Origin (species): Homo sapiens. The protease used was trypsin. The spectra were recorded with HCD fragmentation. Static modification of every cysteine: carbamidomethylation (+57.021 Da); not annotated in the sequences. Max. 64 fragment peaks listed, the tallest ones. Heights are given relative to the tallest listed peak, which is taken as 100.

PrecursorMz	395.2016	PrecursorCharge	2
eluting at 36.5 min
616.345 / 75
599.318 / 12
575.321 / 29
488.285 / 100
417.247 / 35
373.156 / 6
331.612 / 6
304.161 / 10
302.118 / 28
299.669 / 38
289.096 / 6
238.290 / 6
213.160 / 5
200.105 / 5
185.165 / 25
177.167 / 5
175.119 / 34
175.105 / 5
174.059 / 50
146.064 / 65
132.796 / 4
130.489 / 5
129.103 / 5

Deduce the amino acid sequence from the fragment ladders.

Precursor m/z 395.2016 at 2+ works out to 788.389 Da neutral mass.

We read the y series from the C-terminus, starting from water plus a proton (19.018):
y1 175.119: +156.101 = R
y2 304.161: +129.042 = E
y3 417.247: +113.086 = L/I
y4 488.285: +71.038 = A
y5 616.345: +128.060 = Q
Subtracting the last y ion from MH+: 173.05 = M with the terminal +42.01

b series, reading in from the N-terminus, initial value a proton (1.007):
b1 174.059: +173.052 = M with the terminal +42.01
b2 302.118: +128.059 = Q
b3 373.156: +71.038 = A
Whole peptide (MH+, less water) minus the last b ion: 398.23 = a gap, left open

The assignment is [Acetyl]-MQALER, and calculation gives its mass as 788.385 Da. The steps do not tell L from I, so the letters chosen there are not shown by the ladders.

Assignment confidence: 0.99
Peak annotations: 175.119: y1, 304.161: y2, 417.247: y3, 488.285: y4, 616.345: y5, 174.059: b1, 302.118: b2, 373.156: b3, 599.318: y5-NH3, 299.669: y5-H2O^2, 146.064: a1, 200.105: int. QA